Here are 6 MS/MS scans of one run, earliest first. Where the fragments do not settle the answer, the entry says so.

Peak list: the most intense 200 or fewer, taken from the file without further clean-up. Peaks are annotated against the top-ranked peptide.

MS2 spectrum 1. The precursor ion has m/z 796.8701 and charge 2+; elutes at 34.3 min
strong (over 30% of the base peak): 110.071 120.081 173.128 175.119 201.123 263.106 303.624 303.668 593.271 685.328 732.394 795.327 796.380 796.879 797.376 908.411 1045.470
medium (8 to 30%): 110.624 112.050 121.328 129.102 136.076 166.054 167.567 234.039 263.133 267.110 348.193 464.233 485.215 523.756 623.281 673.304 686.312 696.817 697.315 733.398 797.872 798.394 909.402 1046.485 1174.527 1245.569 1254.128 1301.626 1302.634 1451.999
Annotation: no ion series assigned
ID: unassigned
Measured neutral mass: 1591.726 Da

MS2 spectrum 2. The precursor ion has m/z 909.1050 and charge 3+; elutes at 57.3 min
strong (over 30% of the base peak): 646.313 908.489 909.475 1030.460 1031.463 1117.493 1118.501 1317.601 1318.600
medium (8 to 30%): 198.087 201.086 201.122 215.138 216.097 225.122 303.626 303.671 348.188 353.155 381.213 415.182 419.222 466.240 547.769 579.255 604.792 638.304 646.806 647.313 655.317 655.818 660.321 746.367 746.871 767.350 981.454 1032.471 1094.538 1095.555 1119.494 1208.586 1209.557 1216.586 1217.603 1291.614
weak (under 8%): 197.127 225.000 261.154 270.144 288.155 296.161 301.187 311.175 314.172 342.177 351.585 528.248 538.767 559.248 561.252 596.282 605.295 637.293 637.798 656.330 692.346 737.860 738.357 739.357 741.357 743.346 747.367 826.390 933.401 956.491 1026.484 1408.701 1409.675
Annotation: 261.15 -> y3 +GGK | 348.19 -> y4 +S | 419.22 -> y5 +A | 579.26 -> y6 +C[Carbamidomethyl] | 692.35 -> y7 +L | 933.40 -> y10 +D[Dehydrated]GS | 1030.46 -> y11 +P | 1117.49 -> y12 +S | 559.25 -> y12 2+ | 1317.60 -> y14 +TV | 216.10 -> b2 +TN | 353.16 -> b3 +H | 466.24 -> b4 +I | 660.32 -> b6 +GH | 981.45 -> b9 +TGY | 1094.54 -> b10 +L | 547.77 -> b10 2+ | 1208.59 -> b11 +N | 604.79 -> b11 2+ | 655.32 -> b12 2+ +T | 1408.70 -> b13 +V | 561.25 -> y6-H2O | 198.09 -> b2-H2O | 743.35 -> b7-H2O | 538.77 -> b10-H2O 2+ | 596.28 -> b11-NH3 2+ | 1291.61 -> b12-H2O | 646.31 -> b12-H2O 2+ | 646.81 -> b12-NH3 2+ | 746.37 -> b14-H2O 2+ | 201.12 -> int(TV) | 270.14 -> int(TVS-H2O) | 288.16 -> int(TVS) | 605.30 -> b11 2+ iso1 | 647.31 -> b12-NH3 2+ iso1 | 655.82 -> b12 2+ iso1 | 746.87 -> b14-H2O 2+ iso1 | 747.37 -> b14-H2O 2+ iso2 | 1031.46 -> y11 iso1 | 1032.47 -> y11 iso2 | 1118.50 -> y12 iso1 | 1318.60 -> y14 iso1
ID: TNHIGHTGYLNTVTVSPD[Dehydrated]GSLC[Carbamidomethyl]ASGGK (75%); TNHIGHTGYLNTVTVSPDGS[Dehydrated]LC[Carbamidomethyl]ASGGK (10%); another sequence or form (15%)
The doubt is over which residue is modified.
Protein: Small ribosomal subunit protein RACK1 (RACK1, P63244) | Residues: 186-212 | Measured neutral mass: 2724.293 Da

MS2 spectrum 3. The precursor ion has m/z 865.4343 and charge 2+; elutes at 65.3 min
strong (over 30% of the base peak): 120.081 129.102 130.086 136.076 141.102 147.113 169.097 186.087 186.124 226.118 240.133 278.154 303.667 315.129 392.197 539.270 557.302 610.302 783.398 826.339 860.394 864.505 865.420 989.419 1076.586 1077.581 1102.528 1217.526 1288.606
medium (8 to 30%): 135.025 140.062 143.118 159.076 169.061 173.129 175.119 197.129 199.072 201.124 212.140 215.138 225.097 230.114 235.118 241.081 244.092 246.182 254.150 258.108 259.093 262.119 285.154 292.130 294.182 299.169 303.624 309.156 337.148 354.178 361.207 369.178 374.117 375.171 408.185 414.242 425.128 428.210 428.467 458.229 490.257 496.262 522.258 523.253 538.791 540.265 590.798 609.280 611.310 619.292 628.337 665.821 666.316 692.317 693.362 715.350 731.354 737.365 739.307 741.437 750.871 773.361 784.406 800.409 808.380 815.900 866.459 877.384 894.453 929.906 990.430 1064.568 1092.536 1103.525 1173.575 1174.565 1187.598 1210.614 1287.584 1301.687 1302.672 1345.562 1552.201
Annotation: 147.11 -> y1 +K | 278.15 -> y2 +M | 392.20 -> y3 +N | 539.27 -> y4 +F | 610.30 -> y5 +A | 773.36 -> y6 +Y | 860.39 -> y7 +S | 1102.53 -> y9 +LE | 1173.58 -> y10 +A | 1287.58 -> y11 +N | 815.90 -> y14 2+ +SAK[Carbamidomethyl] | 557.30 -> b5 | 628.34 -> b6 +A | 741.44 -> b7 +L | 129.10 -> y1-H2O | 130.09 -> y1-NH3 | 375.17 -> y3-NH3 | 169.10 -> b2-H2O | 240.13 -> b3-H2O | 120.08 -> F immonium | 136.08 -> Y immonium | 611.31 -> y5 iso1 | 1103.53 -> y9 iso1
ID: VSAK[Carbamidomethyl]NALESYAFNMK (75%); another sequence or form (25%)
Measured neutral mass: 1728.854 Da

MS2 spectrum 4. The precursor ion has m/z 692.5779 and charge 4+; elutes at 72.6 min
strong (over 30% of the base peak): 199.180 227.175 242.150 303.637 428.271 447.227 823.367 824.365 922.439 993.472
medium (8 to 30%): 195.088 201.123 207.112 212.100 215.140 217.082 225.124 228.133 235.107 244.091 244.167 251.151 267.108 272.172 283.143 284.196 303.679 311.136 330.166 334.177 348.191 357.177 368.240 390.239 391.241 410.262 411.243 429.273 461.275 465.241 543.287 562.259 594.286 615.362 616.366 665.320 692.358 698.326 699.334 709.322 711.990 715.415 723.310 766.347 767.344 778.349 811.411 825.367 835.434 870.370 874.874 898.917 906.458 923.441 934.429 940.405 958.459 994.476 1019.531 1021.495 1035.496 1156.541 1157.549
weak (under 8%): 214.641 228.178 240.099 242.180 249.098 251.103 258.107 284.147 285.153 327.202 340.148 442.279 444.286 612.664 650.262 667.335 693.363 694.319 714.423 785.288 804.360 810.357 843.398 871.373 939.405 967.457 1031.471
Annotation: 428.27 -> y3 +PRR | 214.64 -> y3 2+ | 810.36 -> y13 2+ | 242.15 -> b2 +LQ | 357.18 -> b3 +D | 835.43 -> b7 | 906.46 -> b8 +A | 410.26 -> y3-H2O | 411.24 -> y3-NH3 | 939.41 -> y7-NH3 | 562.26 -> y9-H2O 2+ | 778.35 -> y13-CH4SO 2+ | 225.12 -> b2-NH3 | 340.15 -> b3-NH3 | 429.27 -> y3 iso1 | 940.41 -> y7-NH3 iso1
ID: LQDVLHEALQDYEAGQHM[Oxidation]EDPRR with an M+1 precursor (80%); another sequence or form (20%)
Measured neutral mass: 2766.282 Da (M+1 peak)

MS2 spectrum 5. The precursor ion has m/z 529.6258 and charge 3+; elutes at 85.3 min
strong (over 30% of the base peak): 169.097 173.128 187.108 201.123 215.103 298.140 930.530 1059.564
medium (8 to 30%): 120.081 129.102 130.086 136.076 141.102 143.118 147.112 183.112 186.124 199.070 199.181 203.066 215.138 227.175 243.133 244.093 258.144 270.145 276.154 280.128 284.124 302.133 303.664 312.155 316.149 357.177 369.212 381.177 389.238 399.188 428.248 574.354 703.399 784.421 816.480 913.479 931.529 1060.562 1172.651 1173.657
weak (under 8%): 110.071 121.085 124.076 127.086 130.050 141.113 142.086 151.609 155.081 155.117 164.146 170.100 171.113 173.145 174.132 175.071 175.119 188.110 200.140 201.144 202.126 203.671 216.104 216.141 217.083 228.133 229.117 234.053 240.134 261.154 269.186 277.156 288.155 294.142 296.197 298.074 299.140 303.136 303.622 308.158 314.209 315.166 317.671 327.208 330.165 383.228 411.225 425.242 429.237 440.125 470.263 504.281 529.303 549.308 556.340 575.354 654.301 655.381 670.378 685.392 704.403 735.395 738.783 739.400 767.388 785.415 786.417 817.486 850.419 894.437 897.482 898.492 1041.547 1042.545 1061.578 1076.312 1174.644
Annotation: 147.11 -> y1 +K | 276.15 -> y2 +E | 389.24 -> y3 +I | 574.35 -> y4 +K[Carbamidomethyl] | 703.40 -> y5 +E | 816.48 -> y6 +L | 930.53 -> y7 +N | 1059.56 -> y8 +E | 1172.65 -> y9 +L | 215.10 -> b2 +VD | 302.13 -> b3 +S | 129.10 -> y1-H2O | 130.09 -> y1-NH3 | 258.14 -> y2-H2O | 556.34 -> y4-H2O | 685.39 -> y5-H2O | 1041.55 -> y8-H2O | 1042.55 -> y8-NH3 | 735.40 -> y12-H2O 2+ | 284.12 -> b3-H2O | 187.11 -> a2 | 296.20 -> int(SLL-H2O) | 298.14 -> int(DSL-H2O) | 314.21 -> int(SLL) | 316.15 -> int(DSL) | 357.18 -> int(LEN) | 428.25 -> int(LEK[Carbamidomethyl]) | 188.11 -> a2 iso1 | 216.10 -> b2 iso1 | 277.16 -> y2 iso1 | 299.14 -> int(DSL-H2O) iso1 | 303.14 -> b3 iso1 | 575.35 -> y4 iso1 | 704.40 -> y5 iso1 | 817.49 -> y6 iso1 | 931.53 -> y7 iso1 | 1060.56 -> y8 iso1 | 1173.66 -> y9 iso1
ID: VDSLLENLEK[Carbamidomethyl]IEK (75%); another sequence or form (25%)
Measured neutral mass: 1585.856 Da

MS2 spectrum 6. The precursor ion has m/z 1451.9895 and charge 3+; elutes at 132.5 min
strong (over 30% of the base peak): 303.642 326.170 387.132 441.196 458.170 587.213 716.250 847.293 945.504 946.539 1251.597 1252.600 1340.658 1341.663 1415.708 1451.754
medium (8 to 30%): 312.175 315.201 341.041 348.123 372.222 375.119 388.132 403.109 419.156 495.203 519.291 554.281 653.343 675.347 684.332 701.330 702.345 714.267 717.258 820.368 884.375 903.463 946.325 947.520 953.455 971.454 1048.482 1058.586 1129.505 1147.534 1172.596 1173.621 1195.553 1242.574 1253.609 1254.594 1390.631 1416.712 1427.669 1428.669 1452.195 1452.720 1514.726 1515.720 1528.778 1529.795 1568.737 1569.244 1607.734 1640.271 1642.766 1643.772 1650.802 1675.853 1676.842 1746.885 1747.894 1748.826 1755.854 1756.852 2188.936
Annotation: 315.20 -> y3 +APK | 372.22 -> y4 +G | 519.29 -> y5 +F | 945.50 -> y9 | 1058.59 -> y10 +L | 1173.62 -> y11 +N[Deamidated] | 1529.80 -> y14 +LNE | 1676.84 -> y15 +F | 387.13 -> b3-NH3 | 458.17 -> b4-NH3 | 587.21 -> b5-NH3 | 716.25 -> b6-NH3 | 847.29 -> b7-NH3 | 326.17 -> int(N[Deamidated]LP) | 348.12 -> int(M[Oxidation]AE) | 388.13 -> b3-NH3 iso1 | 717.26 -> b6-NH3 iso1
ID: QQM[Oxidation]AEEMVEAAGEDERELAAEMAAAFLNEN[Deamidated]LPESIFGAPK (60%); another sequence or form (40%)
Measured neutral mass: 4352.947 Da

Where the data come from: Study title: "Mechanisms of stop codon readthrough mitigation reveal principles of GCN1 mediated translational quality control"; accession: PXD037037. Organisms in this study: Caenorhabditis elegans and Homo sapiens. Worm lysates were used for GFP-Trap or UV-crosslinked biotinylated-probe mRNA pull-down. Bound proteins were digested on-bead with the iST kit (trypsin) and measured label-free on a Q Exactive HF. Digested with trypsin. The measurements used Q Exactive HF as the mass spectrometer and HCD for fragmentation.